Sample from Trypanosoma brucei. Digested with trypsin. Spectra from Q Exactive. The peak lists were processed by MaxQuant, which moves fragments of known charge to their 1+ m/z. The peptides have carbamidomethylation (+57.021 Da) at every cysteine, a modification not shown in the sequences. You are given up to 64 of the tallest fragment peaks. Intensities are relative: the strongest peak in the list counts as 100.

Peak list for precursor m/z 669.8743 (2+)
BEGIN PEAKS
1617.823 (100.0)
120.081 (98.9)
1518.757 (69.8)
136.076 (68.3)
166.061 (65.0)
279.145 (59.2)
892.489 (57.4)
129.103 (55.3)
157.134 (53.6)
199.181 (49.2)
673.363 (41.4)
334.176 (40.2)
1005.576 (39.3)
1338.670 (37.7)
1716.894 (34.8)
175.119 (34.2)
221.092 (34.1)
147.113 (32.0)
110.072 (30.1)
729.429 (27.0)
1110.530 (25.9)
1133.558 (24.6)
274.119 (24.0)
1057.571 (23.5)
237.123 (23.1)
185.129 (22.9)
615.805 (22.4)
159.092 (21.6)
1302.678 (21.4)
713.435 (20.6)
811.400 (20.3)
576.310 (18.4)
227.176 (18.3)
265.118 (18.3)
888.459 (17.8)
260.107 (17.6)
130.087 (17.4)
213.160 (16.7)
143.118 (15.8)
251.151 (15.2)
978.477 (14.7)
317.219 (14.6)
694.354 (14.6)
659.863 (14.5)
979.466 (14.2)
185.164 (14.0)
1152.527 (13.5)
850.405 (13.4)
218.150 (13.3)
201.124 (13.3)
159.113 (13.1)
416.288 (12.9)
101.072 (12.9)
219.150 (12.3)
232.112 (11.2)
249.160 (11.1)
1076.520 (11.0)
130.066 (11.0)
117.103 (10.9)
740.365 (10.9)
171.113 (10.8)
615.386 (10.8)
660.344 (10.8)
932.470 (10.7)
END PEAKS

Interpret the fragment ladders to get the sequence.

The precursor appears at m/z 669.8743 with charge 2+; its neutral mass is 1337.734 Da.

y series (read from the C-terminus; start 19.018, water plus a proton):
y1 147.113: +128.095 = K
y2 218.150: +71.037 = A
y3 317.219: +99.069 = V
y4 416.288: +99.069 = V
y6 615.386: +199.098 = possibly A + Q
y7 729.429: +114.043 = N
y8 892.489: +163.060 = Y
y9 1005.576: +113.087 = L/I
Last y ion to MH+: 333.17 = possibly F + W

b series, read from the N-terminus, starting from a proton (1.007):
b2 221.092: +220.085 = possibly G + Y
b3 334.176: +113.084 = L/I

Partial sequence: [220.085 Da]LLYN[199.098 Da]VVAK. Any L could be I.

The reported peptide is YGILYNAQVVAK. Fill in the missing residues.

220.085: YG, 220.085 by calculation
199.098: AQ, 199.096 by calculation
Total: 1337.734 Da calculated, 1337.734 Da from the precursor.

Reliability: 0.99
Peak labels: 147.113 -> y1 +K | 218.150 -> y2 +A | 317.219 -> y3 +V | 416.288 -> y4 +V | 615.386 -> y6 +AQ | 729.429 -> y7 +N | 892.489 -> y8 +Y | 1005.576 -> y9 +L | 221.092 -> b2 +YG | 334.176 -> b3 +I | 129.103 -> y1-H2O | 130.087 -> y1-NH3 | 201.124 -> y2-NH3 | 101.072 -> immonium Q | 136.076 -> immonium Y